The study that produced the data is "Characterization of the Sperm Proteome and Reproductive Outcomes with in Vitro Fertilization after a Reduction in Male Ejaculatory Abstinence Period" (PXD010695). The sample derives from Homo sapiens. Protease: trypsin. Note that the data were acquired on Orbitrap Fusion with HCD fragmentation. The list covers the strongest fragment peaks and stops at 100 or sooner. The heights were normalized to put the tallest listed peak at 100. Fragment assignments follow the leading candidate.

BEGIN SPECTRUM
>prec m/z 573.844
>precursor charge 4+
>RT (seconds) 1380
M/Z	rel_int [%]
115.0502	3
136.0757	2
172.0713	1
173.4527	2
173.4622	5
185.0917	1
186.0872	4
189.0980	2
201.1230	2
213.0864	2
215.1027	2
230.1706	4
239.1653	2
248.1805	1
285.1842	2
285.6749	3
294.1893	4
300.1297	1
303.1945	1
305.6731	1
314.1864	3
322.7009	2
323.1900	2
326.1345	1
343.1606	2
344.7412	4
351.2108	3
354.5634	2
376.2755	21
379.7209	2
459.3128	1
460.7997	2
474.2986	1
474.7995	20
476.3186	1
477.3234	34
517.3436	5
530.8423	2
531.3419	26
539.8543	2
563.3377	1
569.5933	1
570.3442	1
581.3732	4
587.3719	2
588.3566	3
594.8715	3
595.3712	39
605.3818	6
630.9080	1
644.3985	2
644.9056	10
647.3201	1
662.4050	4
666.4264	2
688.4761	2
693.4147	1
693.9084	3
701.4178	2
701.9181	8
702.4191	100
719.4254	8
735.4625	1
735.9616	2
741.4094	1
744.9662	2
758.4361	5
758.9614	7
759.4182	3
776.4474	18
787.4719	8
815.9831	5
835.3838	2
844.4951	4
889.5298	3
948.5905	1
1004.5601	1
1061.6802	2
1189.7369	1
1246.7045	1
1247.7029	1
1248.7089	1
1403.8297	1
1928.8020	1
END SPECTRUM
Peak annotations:
- 702.4191: b8++
- 595.3712: b6++
- 477.3234: y2+
- 531.3419: b5++
- 376.2755: y1+
- 474.7995: b4++
- 776.4474: y6+
- 644.9056: b7++
- 719.4254: y5+
- 787.4719: b10++
- 758.9614: b9++
- 605.3818: y3+
- 815.9831: b11++
- 758.4361: y6-H2O+
- 344.7412: b2++
- 294.1893: y3-H2O++
- 844.4951: b12++
- 662.4050: y4+
- 186.0872: GQ internal
- 230.1706: whole tag
- 588.3566: y3-NH3+
- 693.9084: b8-NH3++
- 115.0502: GG internal
- 351.2108: y5-H2O++
- 889.5298: y7+
- 759.4182: y6-NH3+
- 136.0757: imm. Y
- 343.1606: QVD internal
- 215.1027: VD internal
- 701.4178: y5-H2O+
- 1061.6802: b5+
- 379.7209: y6-H2O++
- 688.4761: b2+
- 644.3985: y4-H2O+
- 323.1900: y4-NH3++
- 322.7009: y4-H2O++
- 587.3719: y3-H2O+
- 239.1653: y2++
- 303.1945: y3++
- 1403.8297: b8+
- 1004.5601: y8+
- 172.0713: GGG internal
- 1189.7369: b6+
- 569.5933: parent-NH3++++
- 693.4147: b8-H2O++
- 459.3128: y2-H2O+
- 948.5905: b4+
- 300.1297: GGGQ internal
Candidates:
1. (tmt)-TK(tmt)PYIQVDIGGGQTK(tmt) (almost certain, 99%)
PTMs: a TMT 6/10/11-plex tag on the N-terminus, a TMT 6/10/11-plex tag on K2 and a TMT 6/10/11-plex tag on K15; Calculated monoisotopic mass: 2291.3458 Da; Backbone bonds with an ion: 12 of 14; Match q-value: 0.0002; Protein: Endoplasmic reticulum chaperone BiP (HSPA5, P11021); Residues: 124-138; Protein's organism: Homo sapiens; Observed mass: 2291.347 Da